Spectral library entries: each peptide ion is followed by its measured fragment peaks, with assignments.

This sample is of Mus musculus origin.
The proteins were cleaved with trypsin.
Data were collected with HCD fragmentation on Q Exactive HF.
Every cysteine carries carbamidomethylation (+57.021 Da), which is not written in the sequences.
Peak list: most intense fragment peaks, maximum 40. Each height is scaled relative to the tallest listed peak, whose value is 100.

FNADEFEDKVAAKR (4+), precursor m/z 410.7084
productMz 102.055; i 7; assignment immonium E
productMz 103.022; i 2
productMz 103.054; i 3
productMz 111.044; i 5
productMz 120.081; i 100; assignment immonium F
productMz 127.039; i 7
productMz 129.102; i 11
productMz 131.070; i 4
productMz 133.086; i 8
productMz 141.066; i 6
productMz 143.118; i 2
productMz 151.096; i 3
productMz 158.092; i 6; assignment y1-NH3
productMz 159.076; i 2; assignment int AD-CO
productMz 169.061; i 2
productMz 173.129; i 1
productMz 175.119; i 8; assignment y1
productMz 178.053; i 3
productMz 186.088; i 3; assignment int NA
productMz 187.072; i 4; assignment int AD
productMz 210.025; i 16
productMz 217.099; i 6
productMz 226.119; i 3
productMz 232.008; i 2
productMz 244.129; i 2; assignment int DK
productMz 245.073; i 2
productMz 249.124; i 2
productMz 262.119; i 4; assignment b2
productMz 267.060; i 2
productMz 284.087; i 2
productMz 303.214; i 2; assignment y2
productMz 327.203; i 2
productMz 368.228; i 30
productMz 374.252; i 5; assignment y3
productMz 392.937; i 2
productMz 445.287; i 16; assignment y4
productMz 532.299; i 3; assignment y9++
productMz 544.355; i 9; assignment y5
productMz 672.463; i 3
productMz 787.473; i 3; assignment y7
Confidence: 0.99

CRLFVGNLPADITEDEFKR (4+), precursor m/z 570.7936
productMz 101.006; i 9
productMz 103.022; i 25
productMz 118.999; i 12
productMz 120.081; i 15; assignment immonium F
productMz 121.032; i 12
productMz 131.082; i 17
productMz 134.994; i 13
productMz 141.102; i 26
productMz 159.076; i 30
productMz 169.097; i 22
productMz 172.072; i 14
productMz 175.119; i 38; assignment y1
productMz 176.020; i 17
productMz 178.053; i 100
productMz 194.032; i 10
productMz 201.123; i 11
productMz 203.019; i 40
productMz 205.015; i 19
productMz 205.036; i 12
productMz 210.025; i 29
productMz 212.040; i 33
productMz 214.037; i 11
productMz 241.997; i 12
productMz 272.160; i 9
productMz 284.124; i 48; assignment int PAD
productMz 369.215; i 16
productMz 397.208; i 13; assignment int LPAD
productMz 577.293; i 25; assignment b4
productMz 579.326; i 14; assignment y4
productMz 597.818; i 10
productMz 676.357; i 16; assignment b5
productMz 694.347; i 11; assignment y5
productMz 733.377; i 13; assignment b6
productMz 823.394; i 14; assignment y6
productMz 847.424; i 77; assignment b7
productMz 924.443; i 43; assignment y7
productMz 932.512; i 13; assignment a8
productMz 960.505; i 11; assignment b8
productMz 1037.532; i 13; assignment y8
productMz 1152.547; i 12; assignment y9
Confidence: 0.99